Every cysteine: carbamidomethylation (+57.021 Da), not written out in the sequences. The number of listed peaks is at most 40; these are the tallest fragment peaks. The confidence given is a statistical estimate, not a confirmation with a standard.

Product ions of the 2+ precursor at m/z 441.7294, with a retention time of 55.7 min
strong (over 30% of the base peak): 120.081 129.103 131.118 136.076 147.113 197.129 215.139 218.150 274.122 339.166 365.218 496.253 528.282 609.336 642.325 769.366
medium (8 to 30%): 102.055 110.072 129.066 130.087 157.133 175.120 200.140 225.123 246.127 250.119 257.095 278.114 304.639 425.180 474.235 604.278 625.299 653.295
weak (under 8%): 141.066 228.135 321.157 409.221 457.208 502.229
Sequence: LCLSAYR (near certain)
Mods: only the fixed ones
Elemental formula: C38H63N11O11S
Monoisotopic mass: 881.4429 Da
Cleavages seen: 5 of 6
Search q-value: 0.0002
Observed mass: 881.444 Da
Residues the ladder does not order: A5-Y6
Fragment ions:
136.076	immonium Y
175.120	y1
246.127	a2
274.122	b2
321.157	y2-NH3
409.221	y3
474.235	b4
496.253	y4
609.336	y5
769.366	y6

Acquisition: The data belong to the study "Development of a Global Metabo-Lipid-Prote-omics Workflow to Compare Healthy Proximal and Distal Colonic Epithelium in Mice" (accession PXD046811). The biological source of the sample is Mus musculus. Experimental condition: genotype: wild type; health: healthy. Protease: trypsin. Spectra from Q Exactive HF-X, fragmentation method HCD.